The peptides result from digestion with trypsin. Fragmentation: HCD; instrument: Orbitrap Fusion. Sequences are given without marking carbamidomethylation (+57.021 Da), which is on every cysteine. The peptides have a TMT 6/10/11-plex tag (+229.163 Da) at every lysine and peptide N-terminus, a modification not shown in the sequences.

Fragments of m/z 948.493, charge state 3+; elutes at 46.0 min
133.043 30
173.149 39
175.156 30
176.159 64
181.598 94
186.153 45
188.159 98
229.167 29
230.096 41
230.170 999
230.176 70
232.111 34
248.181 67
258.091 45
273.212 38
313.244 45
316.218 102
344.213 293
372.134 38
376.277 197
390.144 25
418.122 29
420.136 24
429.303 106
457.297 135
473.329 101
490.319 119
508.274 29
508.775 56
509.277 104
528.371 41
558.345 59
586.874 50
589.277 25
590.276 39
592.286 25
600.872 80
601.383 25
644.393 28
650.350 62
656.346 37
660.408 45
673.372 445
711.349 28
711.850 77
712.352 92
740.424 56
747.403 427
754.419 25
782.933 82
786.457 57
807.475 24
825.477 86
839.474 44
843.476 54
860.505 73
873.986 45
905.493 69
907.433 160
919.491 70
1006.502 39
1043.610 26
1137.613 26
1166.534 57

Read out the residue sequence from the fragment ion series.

With a charge of 3+, the precursor at m/z 948.493 amounts to 2842.457 Da as a neutral molecule.

Here is the y series, read from the C-terminus and starting from water plus a proton (19.018):
y1 376.277: +357.259 = K(+229.16)
y2 490.319: +114.042 = N
y3 650.350: +160.031 = C(+57.02)
y4 747.403: +97.053 = P
y5 907.433: +160.030 = C(+57.02)
y6 1006.502: +99.069 = V
y7 1166.534: +160.032 = C(+57.02)
From: last y ion; to: whole peptide (MH+); difference: 1676.93 = an open gap

b ladder as read from the N-terminus, with a proton (1.007) as the base:
b1 344.213: +343.206 = N with the terminal +229.16
b2 457.297: +113.084 = L/I
b3 558.345: +101.048 = T
b4 673.372: +115.027 = D
b5 786.457: +113.085 = L/I
b6 843.476: +57.019 = G

Joining the ladders at b 843.476 and y 1166.534: 834.46 = an open gap

Partial sequence: NLTDLG(834.46 Da)CVCPCNK. Each L may be isoleucine.

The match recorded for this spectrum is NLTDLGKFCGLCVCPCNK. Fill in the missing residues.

Gap 834.46 -> K(+229.16)FC(+57.02)GL (834.462)
Peptide mass: 2842.457 Da (calculated).

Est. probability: 0.99
Ions assigned:
- imm(C(cam)), 133.043
- int CP-CO, 230.096
- intact tag, 230.170
- int CP, 258.091
- a1, 316.218
- b1, 344.213
- int PCN, 372.134
- y1, 376.277
- int CPC, 418.122
- int CVC, 420.136
- a2, 429.303
- b2, 457.297
- y2, 490.319
- int LGK, 528.371
- b3, 558.345
- b7^2, 600.872
- y3, 650.350
- b4-NH3, 656.346
- b4, 673.372
- y4, 747.403
- b9^2, 754.419
- b10^2, 782.933
- b5, 786.457
- b11^2, 839.474
- b6, 843.476
- y5, 907.433
- b12^2, 919.491
- y6, 1006.502
- y7, 1166.534